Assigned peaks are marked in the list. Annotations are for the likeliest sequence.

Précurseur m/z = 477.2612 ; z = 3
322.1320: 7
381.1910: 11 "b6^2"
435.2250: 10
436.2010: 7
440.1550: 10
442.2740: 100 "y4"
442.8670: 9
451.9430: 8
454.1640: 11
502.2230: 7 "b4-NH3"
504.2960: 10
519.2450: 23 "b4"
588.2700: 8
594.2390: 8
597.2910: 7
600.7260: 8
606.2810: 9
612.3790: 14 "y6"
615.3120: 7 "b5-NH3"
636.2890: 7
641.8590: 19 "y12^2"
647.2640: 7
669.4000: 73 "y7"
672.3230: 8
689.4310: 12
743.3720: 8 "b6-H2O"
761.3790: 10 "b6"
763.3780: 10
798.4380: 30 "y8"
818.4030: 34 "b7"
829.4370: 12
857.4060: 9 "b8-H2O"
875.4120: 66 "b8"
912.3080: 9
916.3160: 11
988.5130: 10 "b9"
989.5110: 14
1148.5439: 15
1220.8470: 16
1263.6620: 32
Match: FKDQIEGGLPLGR, probability 99%
Error: -7.5 ppm
Explained intensity: 61%
Backbone bonds with an ion: 7 of 12
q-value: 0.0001
From protein: NAD(P)-binding protein (PDIGIT_LOCUS15729, A0A9W4UX38)
Location: 212-224

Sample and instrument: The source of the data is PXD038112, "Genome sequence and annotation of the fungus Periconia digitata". The sample comes from Periconia digitata. The sample: strain: Y3 (CNCM I-4278); material: mycelium. Digestion protease: trypsin. Spectrometer: timsTOF Pro.